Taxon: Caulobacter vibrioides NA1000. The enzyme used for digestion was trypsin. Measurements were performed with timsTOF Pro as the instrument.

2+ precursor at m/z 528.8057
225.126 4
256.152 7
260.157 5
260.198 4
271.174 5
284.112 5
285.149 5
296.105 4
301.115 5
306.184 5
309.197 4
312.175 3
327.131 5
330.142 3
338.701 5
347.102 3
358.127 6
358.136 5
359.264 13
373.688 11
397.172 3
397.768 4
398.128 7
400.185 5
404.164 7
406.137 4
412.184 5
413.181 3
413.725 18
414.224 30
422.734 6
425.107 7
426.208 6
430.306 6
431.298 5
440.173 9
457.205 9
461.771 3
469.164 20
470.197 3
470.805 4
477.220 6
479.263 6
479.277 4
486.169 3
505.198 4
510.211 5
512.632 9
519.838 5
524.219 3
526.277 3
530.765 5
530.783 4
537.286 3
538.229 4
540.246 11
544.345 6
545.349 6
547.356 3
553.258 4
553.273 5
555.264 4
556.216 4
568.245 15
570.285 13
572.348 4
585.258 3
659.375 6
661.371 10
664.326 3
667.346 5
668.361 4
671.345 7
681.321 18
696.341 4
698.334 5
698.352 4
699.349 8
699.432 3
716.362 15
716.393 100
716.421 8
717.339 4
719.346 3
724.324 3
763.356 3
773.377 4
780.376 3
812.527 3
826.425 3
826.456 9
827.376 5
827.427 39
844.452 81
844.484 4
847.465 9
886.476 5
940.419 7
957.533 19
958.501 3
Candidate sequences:
1) VLQGDNAVLK: near certain, 99%
Modified residues: none | Explained intensity: 46% | Protein match: Nucleoside diphosphate kinase (ndk, B8GW43) | Protein positions: 75-84 | Taxon: Caulobacter vibrioides | Specificity: one end was not made by the enzyme | Stretches of unproven order: L9-K10
Peak annotations: 716.393 = y7 | 844.452 = y8 | 827.427 = y8-NH3 | 414.224 = y8-NH3(2+) | 957.533 = y9 | 413.725 = y8-H2O(2+) | 681.321 = b7-NH3 | 359.264 = y3 | 826.456 = y8-H2O | 544.345 = y5 | 430.306 = y4 | 422.734 = y8(2+) | 659.375 = y6 | 301.115 = internal QGD | 358.136 = internal GDNA | 400.185 = internal DNAV | 698.352 = b7 | 479.277 = y9(2+) | 260.198 = y2 | 780.376 = b8-NH3